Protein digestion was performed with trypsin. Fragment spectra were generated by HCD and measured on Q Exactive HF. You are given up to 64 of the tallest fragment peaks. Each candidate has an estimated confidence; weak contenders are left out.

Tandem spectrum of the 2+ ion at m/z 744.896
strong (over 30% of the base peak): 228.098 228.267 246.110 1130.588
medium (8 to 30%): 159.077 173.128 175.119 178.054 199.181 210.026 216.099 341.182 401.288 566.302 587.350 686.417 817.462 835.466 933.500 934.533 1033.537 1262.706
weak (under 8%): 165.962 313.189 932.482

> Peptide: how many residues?
14 residues long.

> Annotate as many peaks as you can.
{"175.119": "y1 +R", "401.288": "y3 +IL", "587.350": "y5 +AD", "686.417": "y6 +V", "817.462": "y7 +M", "932.482": "y8 +D", "1033.537": "y9 +T", "1130.588": "y10 +P", "159.077": "b2 +TG", "246.110": "b3 +S", "228.098": "b3-H2O", "341.182": "b4-H2O"}

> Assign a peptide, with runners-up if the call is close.
TGSIPTDMVADILR
Confidence in the match: 90%
Also possible: -

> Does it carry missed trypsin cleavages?
No site was missed.